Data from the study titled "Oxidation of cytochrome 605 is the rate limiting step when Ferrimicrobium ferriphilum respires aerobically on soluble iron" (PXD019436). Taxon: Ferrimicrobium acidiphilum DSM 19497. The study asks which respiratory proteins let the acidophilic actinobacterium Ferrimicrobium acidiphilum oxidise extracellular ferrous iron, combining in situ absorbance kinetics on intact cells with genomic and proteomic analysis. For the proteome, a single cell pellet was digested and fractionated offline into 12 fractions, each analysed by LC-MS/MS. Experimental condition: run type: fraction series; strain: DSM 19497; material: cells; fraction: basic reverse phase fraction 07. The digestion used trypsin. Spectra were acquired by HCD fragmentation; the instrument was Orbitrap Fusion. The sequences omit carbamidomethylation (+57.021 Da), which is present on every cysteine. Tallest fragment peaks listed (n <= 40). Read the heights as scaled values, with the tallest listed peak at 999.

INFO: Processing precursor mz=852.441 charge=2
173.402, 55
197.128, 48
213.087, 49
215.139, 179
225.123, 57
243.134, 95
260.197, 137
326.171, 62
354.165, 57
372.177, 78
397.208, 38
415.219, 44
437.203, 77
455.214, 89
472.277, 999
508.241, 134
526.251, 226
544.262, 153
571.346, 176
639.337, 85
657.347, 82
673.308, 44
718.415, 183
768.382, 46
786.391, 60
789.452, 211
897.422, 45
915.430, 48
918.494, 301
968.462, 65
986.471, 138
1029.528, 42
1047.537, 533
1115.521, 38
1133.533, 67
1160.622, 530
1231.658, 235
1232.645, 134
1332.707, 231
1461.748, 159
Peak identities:
int(VP)	197.128
int(PD)	213.087
a2	215.139
b2-H2O	225.123
b2	243.134
y2	260.197
int(PDL)	326.171
b3-H2O	354.165
b3	372.177
int(IETA)	415.219
b4-H2O	455.214
y4	472.277
b5-H2O	526.251
b5	544.262
y5	571.346
b6-H2O	639.337
b6	657.347
y6	718.415
b7-H2O	768.382
b7	786.391
y7	789.452
b8-H2O	897.422
b8	915.430
y8	918.494
b9-H2O	968.462
b9	986.471
y9-H2O	1029.528
y9	1047.537
b10-H2O	1115.521
b10	1133.533
y10	1160.622
y11	1231.658
y12	1332.707
y13	1461.748
Peptide call: EIETALEEAFVPDLK
Reliability: 0.99
Next best: none close
Mods: none
Elemental formula: C77H122N16O27
Source protein: Hydroxyacylglutathione hydrolase (gloB1, A0A0D8FVL8)
Protein positions: 255-269
Taxon: Ferrimicrobium acidiphilum
Order not fixed by the main ion series: E1-I2, P12-D13, L14-K15